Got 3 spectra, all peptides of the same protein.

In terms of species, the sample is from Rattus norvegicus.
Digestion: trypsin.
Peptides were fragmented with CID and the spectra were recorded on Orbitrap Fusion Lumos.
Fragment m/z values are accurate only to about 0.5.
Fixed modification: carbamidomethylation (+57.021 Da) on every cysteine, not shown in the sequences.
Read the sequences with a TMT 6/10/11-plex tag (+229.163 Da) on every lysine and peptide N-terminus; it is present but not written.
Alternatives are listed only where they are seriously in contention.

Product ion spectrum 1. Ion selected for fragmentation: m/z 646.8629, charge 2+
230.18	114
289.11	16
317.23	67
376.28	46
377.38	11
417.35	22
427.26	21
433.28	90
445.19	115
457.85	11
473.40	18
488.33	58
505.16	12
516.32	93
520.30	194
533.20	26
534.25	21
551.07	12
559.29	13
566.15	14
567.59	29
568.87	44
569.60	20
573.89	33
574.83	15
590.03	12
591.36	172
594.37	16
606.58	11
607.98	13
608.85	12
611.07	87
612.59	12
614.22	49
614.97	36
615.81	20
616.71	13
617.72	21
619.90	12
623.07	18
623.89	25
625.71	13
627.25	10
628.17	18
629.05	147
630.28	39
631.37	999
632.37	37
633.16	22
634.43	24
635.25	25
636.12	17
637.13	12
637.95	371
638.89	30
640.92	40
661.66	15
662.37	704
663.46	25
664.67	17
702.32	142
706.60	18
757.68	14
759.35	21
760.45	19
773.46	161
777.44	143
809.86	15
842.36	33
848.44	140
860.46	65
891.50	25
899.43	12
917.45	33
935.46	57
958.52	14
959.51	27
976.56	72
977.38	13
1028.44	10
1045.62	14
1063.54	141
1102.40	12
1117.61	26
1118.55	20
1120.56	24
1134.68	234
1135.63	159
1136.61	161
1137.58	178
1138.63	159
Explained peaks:
b4	631.37
y5	662.37
p-H2O++	637.95
y3	520.30
y4	591.36
b6	773.46
y6	777.44
b5	702.32
y7	848.44
b2	445.19
b3	516.32
y2	433.28
y8	976.56
b1	317.23
b7	860.46
a3	488.33
b4-NH3	614.22
y1	376.28
b4 M+1	632.37
b8	917.45
b7-H2O	842.36
y8-NH3	959.51
y5 M+1	663.46
a2	417.35
b2-H2O	427.26
y6-H2O	759.35
y8 M+1	977.38
y1 M+1	377.38
Proposed peptides:
- SQADAASGK - near certain, 99%

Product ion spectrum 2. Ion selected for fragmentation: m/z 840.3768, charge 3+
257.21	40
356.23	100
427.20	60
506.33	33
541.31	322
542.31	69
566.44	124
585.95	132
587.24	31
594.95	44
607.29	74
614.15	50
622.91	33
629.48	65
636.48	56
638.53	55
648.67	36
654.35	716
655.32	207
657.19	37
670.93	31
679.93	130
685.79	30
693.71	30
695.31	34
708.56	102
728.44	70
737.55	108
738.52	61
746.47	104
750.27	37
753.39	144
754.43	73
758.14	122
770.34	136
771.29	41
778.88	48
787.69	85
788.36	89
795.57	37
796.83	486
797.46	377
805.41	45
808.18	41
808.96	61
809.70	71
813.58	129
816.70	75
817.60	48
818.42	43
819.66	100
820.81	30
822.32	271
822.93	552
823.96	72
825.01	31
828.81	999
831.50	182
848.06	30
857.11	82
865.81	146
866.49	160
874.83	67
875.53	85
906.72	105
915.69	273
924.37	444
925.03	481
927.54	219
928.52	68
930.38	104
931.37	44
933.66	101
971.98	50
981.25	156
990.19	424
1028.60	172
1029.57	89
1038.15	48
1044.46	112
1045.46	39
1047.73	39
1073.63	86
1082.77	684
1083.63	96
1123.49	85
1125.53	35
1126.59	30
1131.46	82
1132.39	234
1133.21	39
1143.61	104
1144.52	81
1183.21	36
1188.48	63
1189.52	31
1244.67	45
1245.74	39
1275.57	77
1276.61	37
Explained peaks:
y6	654.35
b18++	1082.77
b12++	796.83
b15-H2O++	924.37
b16++	990.19
y5	541.31
b19++	1132.39
y9	927.54
y6 M+1	655.32
b13-H2O++	831.50
y10	1028.60
y17-H2O++	866.49
y7	753.39
b4	770.34
b10-H2O++	679.93
b7++	566.44
b6	1044.46
b11-H2O++	737.55
y11	1143.61
b5	930.38
b11++	746.47
b15++	933.66
y3	356.23
y10 M+1	1029.57
b18-H2O++	1073.63
y17++	875.53
b7	1131.46
y11 M+1	1144.52
b9	1275.57
b3	607.29
y7 M+1	754.43
y5 M+1	542.31
y9 M+1	928.52
b8	1188.48
y4	427.20
y12	1244.67
b5 M+1	931.37
b4 M+1	771.29
y2	257.21
y12 M+1	1245.74
b6 M+1	1045.46
y16++	795.57
b9 M+1	1276.61
y11-H2O	1125.53
y12++	622.91
b8 M+1	1189.52
Proposed peptides:
- M[Oxidation]ETYCNSGSTDTSSVINAVTH - near certain, 99%

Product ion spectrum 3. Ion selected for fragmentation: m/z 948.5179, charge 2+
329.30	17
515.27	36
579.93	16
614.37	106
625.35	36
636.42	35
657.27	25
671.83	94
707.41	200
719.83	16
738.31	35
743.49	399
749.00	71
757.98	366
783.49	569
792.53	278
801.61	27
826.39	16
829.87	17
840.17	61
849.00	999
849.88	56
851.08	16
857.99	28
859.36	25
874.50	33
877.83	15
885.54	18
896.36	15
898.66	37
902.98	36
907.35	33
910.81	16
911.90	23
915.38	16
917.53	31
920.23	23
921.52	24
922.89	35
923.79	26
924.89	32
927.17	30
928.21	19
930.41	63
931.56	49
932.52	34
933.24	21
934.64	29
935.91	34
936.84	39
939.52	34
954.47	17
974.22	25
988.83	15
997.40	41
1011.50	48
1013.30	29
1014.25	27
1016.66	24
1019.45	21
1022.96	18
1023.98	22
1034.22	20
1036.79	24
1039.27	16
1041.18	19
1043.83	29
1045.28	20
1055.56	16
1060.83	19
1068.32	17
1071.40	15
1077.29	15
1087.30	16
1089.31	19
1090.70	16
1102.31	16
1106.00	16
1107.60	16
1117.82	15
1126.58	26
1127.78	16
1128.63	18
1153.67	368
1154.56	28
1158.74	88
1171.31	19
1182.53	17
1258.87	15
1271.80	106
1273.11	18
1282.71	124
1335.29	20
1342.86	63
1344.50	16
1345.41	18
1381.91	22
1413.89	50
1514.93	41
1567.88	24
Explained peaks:
b5	743.49
y11	1153.67
y12	1282.71
b4	614.37
b10	1271.80
b9	1158.74
b11	1342.86
b12	1413.89
b8	1011.50
b13	1514.93
y6	625.35
b3	515.27
y11 M+1	1154.56
y15	1567.88
y13	1381.91
Proposed peptides:
- VSVVEPGNFIAATSLY - near certain, 99%

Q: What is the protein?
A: D-beta-hydroxybutyrate dehydrogenase, mitochondrial (Bdh1, P29147).

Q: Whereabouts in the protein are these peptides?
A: SQADAASGK (48-56), VSVVEPGNFIAATSLY (233-248), METYCNSGSTDTSSVINAVTH (284-304).

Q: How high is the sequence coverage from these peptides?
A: covered=46; length=343 residues; coverage=13%